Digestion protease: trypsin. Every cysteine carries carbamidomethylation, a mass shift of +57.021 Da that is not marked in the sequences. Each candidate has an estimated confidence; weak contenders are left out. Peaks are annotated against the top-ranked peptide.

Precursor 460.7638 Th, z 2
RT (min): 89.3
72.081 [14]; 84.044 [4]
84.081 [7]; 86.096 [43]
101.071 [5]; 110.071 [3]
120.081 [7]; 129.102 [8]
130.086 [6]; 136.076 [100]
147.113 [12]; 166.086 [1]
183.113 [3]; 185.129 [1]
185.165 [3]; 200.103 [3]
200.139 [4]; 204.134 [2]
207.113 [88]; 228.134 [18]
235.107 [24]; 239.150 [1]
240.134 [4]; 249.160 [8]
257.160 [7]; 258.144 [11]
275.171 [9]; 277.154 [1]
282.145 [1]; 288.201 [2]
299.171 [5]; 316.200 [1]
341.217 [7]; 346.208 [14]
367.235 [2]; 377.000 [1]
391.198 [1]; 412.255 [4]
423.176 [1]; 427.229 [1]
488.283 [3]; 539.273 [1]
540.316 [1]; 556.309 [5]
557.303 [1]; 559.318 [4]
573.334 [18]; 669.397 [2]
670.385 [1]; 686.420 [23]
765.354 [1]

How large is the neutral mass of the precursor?
With 1.00728 as the proton mass, (m/z − 1.00728) × 2 = 919.513 Da.

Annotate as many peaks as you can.
- 84.044: Imm-Q-NH3
- 84.081: Imm-K-NH3
- 86.096: Imm-L/I
- 101.071: Imm-Q
- 129.102: y1-H2O
- 130.086: y1-NH3
- 136.076: Imm-Y
- 147.113: y1
- 185.129: LA internal
- 200.103: AQ internal
- 200.139: LN-CO internal
- 207.113: a2
- 228.134: LN internal
- 235.107: b2
- 249.160: YL-CO internal
- 257.160: y2-H2O
- 258.144: y2-NH3
- 275.171: y2
- 277.154: YL internal
- 299.171: NLA internal
- 341.217: LNL internal
- 346.208: y3
- 391.198: YLN internal
- 412.255: LNLA internal
- 427.229: NLAQ internal
- 556.309: y5-NH3
- 557.303: b5-H2O
- 573.334: y5
- 669.397: y6-NH3
- 686.420: y6

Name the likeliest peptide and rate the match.
AYLNLAQK, fairly confident, 95%